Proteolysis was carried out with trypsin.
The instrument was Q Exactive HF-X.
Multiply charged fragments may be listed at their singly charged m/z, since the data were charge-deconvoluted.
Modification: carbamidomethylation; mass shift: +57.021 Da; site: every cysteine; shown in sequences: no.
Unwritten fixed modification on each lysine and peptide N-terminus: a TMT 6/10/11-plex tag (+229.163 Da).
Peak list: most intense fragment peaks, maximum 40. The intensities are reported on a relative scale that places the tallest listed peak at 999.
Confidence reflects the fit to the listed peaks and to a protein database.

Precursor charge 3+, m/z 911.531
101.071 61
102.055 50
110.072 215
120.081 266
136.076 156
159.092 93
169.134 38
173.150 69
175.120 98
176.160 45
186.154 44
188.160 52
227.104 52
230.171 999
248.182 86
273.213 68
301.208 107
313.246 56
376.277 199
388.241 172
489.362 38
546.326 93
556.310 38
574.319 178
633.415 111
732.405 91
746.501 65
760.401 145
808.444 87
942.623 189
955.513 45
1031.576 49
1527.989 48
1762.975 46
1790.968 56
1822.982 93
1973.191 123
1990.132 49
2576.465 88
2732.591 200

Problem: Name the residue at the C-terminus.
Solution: Lysine (K)

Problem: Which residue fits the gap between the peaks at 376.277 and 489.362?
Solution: It works out to 113.085, which fits leucine or isoleucine (L/I) (residue mass 113.084).

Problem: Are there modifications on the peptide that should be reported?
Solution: No modification to report.

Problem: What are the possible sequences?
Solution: ASWWPEFSVNKPVIGSLK [firm]

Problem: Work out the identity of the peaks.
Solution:
| m/z | ion |
|---|---|
| 376.277 | y1 |
| 489.362 | y2 |
| 633.415 | y4 |
| 746.501 | y5 |
| 942.623 | y7 |
| 1973.191 | y14 |
| 301.208 | b1 |
| 388.241 | b2 |
| 574.319 | b3 |
| 760.401 | b4 |
| 1790.968 | b11 |
| 556.310 | b3-H2O |
| 273.213 | a1 |
| 546.326 | a3 |
| 732.405 | a4 |
| 1762.975 | a11 |
| 2732.591 | prec |
| 227.104 | internal PE |
| 102.055 | immonium E |
| 120.081 | immonium F |
| 159.092 | immonium W |
| 230.171 | whole tag |